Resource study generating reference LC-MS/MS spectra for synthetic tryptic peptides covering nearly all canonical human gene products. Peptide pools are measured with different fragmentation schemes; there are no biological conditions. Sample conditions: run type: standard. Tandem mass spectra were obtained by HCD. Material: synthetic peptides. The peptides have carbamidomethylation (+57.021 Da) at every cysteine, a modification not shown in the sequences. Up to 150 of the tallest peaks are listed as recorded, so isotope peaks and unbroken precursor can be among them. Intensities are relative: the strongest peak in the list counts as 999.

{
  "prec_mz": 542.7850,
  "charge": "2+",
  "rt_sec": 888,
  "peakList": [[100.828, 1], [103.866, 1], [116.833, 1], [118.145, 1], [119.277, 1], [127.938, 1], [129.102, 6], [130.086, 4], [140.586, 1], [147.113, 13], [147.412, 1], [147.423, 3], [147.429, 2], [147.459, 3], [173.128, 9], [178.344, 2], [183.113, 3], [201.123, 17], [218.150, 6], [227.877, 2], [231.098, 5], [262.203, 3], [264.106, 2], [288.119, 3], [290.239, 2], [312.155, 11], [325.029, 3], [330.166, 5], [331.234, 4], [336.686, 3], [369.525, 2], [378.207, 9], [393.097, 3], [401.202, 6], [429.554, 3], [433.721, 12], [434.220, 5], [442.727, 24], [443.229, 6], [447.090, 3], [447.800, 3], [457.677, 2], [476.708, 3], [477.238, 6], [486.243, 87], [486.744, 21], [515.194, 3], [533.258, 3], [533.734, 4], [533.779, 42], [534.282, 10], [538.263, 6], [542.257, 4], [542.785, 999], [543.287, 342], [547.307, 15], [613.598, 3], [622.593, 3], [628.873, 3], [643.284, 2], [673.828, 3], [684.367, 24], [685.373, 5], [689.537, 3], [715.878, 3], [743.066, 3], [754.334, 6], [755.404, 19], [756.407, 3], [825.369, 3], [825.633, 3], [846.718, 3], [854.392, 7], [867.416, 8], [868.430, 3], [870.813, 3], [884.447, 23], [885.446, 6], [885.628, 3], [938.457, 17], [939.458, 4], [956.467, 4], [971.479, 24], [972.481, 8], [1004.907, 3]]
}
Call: ISEAHSELAK (confident)
Formula: C46H77N13O17; Precursor error: -0.5 ppm; Intensity explained: 94%; Precursor neutral mass: 1083.555 Da; Order not fixed by the main ion series: S6-E7
What each peak is:
* 129.102 = y1-H2O
* 130.086 = y1-NH3
* 147.113 = y1
* 173.128 = a2
* 183.113 = b2-H2O
* 201.123 = b2
* 218.150 = y2
* 288.119 = internal SEA
* 312.155 = b3-H2O
* 330.166 = b3
* 331.234 = y3
* 378.207 = y7²⁺
* 401.202 = b4
* 433.721 = y8-H2O²⁺
* 434.220 = y8-H2O²⁺+i
* 442.727 = y8²⁺
* 443.229 = y8²⁺+i
* 477.238 = y9-H2O²⁺
* 486.243 = y9²⁺
* 486.744 = y9²⁺+i
* 533.779 = prec-H2O²⁺
* 534.282 = prec-H2O²⁺+i
* 538.263 = b5
* 542.785 = prec²⁺
* 543.287 = prec²⁺+i
* 547.307 = y5
* 684.367 = y6
* 685.373 = y6+i
* 754.334 = b7
* 755.404 = y7
* 756.407 = y7+i
* 867.416 = b8
* 884.447 = y8
* 885.446 = y8+i
* 938.457 = b9
* 939.458 = b9+i
* 971.479 = y9
* 972.481 = y9+i